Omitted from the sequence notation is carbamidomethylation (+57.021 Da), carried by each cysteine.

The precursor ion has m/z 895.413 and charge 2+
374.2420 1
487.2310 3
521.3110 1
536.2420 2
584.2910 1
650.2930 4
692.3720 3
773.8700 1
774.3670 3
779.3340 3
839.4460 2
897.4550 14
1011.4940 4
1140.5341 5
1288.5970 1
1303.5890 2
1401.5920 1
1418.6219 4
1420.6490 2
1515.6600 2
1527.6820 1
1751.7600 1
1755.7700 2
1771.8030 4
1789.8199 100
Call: GWKDYEN(+0.98)GFGNFVQK
Assignment confidence: tentative, 40%
Alternatives: nothing close
Neutral mass: 1788.811 Da
Fragment assignments: 374.2420 y3; 487.2310 b4; 521.3110 y4; 650.2930 b5; 692.3720 y6; 773.8700 y13(2+); 779.3340 b6; 839.4460 y7; 1011.4940 y9; 1140.5341 y10; 1303.5890 y11; 1401.5920 y12-NH3; 1418.6219 y12; 1515.6600 b13; 1789.8199 precursor

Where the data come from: Sample from Homo sapiens. The digesting enzyme was trypsin. Source instrument: maXis.